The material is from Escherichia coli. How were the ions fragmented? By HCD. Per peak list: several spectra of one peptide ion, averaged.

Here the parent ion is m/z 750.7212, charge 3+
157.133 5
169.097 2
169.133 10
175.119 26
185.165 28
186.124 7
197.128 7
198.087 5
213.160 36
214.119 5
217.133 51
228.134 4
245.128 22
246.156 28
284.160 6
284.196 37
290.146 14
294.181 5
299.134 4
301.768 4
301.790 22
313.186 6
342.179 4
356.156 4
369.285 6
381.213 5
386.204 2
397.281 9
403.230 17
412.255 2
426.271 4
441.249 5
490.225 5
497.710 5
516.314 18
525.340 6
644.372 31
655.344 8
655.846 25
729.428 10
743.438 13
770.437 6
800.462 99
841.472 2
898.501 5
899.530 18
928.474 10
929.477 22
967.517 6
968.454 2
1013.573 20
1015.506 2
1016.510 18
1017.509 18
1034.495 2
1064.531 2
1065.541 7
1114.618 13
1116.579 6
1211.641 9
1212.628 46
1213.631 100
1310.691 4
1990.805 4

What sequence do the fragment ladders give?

A precursor at m/z 750.7212 with charge 3+ means a neutral mass of 2249.142 Da.

Start at 19.018 (water plus a proton) and follow the y series from the C-terminus:
y1 175.119: +156.101 = R
y2 290.146: +115.027 = D
y3 403.230: +113.084 = L/I
y4 516.314: +113.084 = L/I
y5 644.372: +128.058 = Q
y6 743.438: +99.066 = V
y7 800.462: +57.024 = G
y8 899.530: +99.068 = V
y9 1013.573: +114.043 = N
y10 1114.618: +101.045 = T
What is left from the last y ion to MH+: 1135.53 = a gap, left open

b ladder, starting at 1.007 for a proton, read from the N-terminus:
b2 213.160: +212.153 = a gap consistent with L/I + V
b3 284.196: +71.036 = A
b4 397.281: +113.085 = L/I
b5 525.340: +128.059 = Q
b? 770.437: +245.097 = a gap consistent with M + N
b? 841.472: +71.035 = A
b? 898.501: +57.029 = G

Between the cleavages of b 898.501 and y 1114.618, by the precursor mass: 238.04 = a gap, left open

The steps fix <212.153>ALQ<245.097>AG<238.04>TNVGVQLLDR, where a mass stands for residues that they leave open. Mass does not tell L from I, so L stands for either.

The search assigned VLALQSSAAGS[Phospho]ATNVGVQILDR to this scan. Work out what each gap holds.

VL weighs 212.152, for the gap of 212.153.
SSA weighs 245.101, for the gap of 245.097.
S[Phospho]A weighs 238.035, for the gap of 238.04.
Its calculated mass is 2249.142 Da, and the precursor gives 2249.142.

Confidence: 0.90
Runners-up: VLALQSSAAGSAT[Phospho]NVGVQILDR - 0.05
Annotated peaks, taking the likeliest candidate: 800.46 is y7; 284.20 is b3; 213.16 is b2; 644.37 is y5; 185.17 is a2; 175.12 is y1; 1013.57 is y9; 899.53 is y8; 516.31 is y4; 403.23 is y3; 290.15 is y2; 743.44 is y6; 1114.62 is y10; 397.28 is b4; 186.12 is internal-NV-CO; 369.29 is a4; 967.52 is b11-H3PO4; 770.44 is b8; 525.34 is b5; 313.19 is internal-ALQ; 214.12 is internal-NV; 898.50 is b10; 228.13 is internal-VQ; 426.27 is internal-LALQ; 841.47 is b9; 386.20 is y3-NH3